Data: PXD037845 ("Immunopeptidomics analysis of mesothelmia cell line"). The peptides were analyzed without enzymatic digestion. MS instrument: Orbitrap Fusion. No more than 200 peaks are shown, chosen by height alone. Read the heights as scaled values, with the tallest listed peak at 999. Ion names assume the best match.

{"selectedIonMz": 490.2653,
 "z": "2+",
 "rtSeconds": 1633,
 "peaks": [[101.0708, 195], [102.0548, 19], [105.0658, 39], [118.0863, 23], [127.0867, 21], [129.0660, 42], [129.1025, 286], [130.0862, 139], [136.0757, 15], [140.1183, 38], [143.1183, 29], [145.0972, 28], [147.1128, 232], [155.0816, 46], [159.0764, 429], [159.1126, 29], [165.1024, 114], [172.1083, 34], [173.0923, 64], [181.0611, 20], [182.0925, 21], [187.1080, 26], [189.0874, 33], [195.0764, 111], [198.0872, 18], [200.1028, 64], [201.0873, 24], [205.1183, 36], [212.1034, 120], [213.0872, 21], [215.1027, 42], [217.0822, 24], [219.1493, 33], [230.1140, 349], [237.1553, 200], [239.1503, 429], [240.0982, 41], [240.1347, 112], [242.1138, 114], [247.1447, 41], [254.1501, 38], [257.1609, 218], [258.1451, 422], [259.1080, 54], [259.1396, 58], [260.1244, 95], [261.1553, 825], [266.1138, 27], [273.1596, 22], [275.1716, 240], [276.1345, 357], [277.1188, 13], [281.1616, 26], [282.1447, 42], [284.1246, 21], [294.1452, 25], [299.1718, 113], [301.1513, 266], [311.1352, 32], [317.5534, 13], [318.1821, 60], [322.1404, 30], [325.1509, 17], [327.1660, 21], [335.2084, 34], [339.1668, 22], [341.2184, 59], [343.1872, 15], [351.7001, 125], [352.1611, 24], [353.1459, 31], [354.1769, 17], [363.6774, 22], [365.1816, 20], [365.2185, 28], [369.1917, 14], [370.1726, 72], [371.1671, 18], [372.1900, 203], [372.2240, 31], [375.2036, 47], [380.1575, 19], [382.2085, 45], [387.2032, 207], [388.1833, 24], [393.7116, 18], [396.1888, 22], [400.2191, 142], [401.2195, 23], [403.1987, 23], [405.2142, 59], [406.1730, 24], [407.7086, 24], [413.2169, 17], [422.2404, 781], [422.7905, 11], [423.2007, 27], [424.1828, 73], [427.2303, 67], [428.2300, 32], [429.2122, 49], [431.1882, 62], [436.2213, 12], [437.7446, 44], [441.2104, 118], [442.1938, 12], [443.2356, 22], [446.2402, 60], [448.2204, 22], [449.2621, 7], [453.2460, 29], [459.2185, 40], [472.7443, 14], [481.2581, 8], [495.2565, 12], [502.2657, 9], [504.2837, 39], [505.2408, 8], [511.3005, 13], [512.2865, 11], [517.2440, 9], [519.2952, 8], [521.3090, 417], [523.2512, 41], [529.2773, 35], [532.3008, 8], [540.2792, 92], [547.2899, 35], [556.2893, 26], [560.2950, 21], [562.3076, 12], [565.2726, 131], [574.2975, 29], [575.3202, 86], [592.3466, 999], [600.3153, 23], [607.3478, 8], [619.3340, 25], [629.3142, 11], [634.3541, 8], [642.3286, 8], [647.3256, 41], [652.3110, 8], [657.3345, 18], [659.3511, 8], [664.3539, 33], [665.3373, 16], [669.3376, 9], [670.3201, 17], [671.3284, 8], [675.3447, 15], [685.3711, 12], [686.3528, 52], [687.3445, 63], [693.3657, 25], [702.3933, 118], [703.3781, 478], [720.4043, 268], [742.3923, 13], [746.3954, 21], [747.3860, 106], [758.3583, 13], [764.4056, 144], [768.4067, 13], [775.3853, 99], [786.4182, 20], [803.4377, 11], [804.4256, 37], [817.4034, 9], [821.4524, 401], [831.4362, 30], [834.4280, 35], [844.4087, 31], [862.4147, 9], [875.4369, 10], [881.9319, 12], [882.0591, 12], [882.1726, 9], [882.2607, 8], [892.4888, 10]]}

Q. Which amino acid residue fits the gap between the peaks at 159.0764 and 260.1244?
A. Spacing 101.0480 -> threonine (T), residue mass 101.0477.

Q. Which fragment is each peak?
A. 147.1128 = y1 +K; 275.1716 = y2 +Q; 422.2404 = y3 +F; 521.3090 = y4 +V; 261.1553 = y4 2+; 592.3466 = y5 +A; 720.4043 = y6 +Q; 821.4524 = y7 +T; 892.4888 = y8 +A; 159.0764 = b2 +SA; 260.1244 = b3 +T; 388.1833 = b4 +Q; 459.2185 = b5 +A; 129.1025 = y1-H2O; 130.0862 = y1-NH3; 257.1609 = y2-H2O; 258.1451 = y2-NH3; 405.2142 = y3-NH3; 504.2837 = y4-NH3; 575.3202 = y5-NH3; 703.3781 = y6-NH3; 803.4377 = y7-H2O; 804.4256 = y7-NH3; 437.7446 = y8-H2O 2+; 242.1138 = b3-H2O; 370.1726 = b4-H2O; 441.2104 = b5-H2O; 442.1938 = b5-NH3; 540.2792 = b6-H2O; 687.3445 = b7-H2O; 481.2581 = parent-H2O 2+; 145.0972 = internal-AT-CO; 155.0816 = internal-AT-H2O; 172.1083 = internal-QA-CO; 173.0923 = internal-AT; 200.1028 = internal-QA; 212.1034 = internal-TQ-H2O; 219.1493 = internal-VF-CO; 230.1140 = internal-TQ; 247.1447 = internal-VF; 276.1345 = internal-FQ; 299.1718 = internal-QAV; 301.1513 = internal-ATQ; 318.1821 = internal-AVF; 372.1900 = internal-ATQA; 375.2036 = internal-VFQ; 400.2191 = internal-TQAV; 446.2402 = internal-QAVF; 101.0708 = imm Q; 401.2195 = internal-TQAV M+1

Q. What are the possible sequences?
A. SATQAVFQK - confident, 99%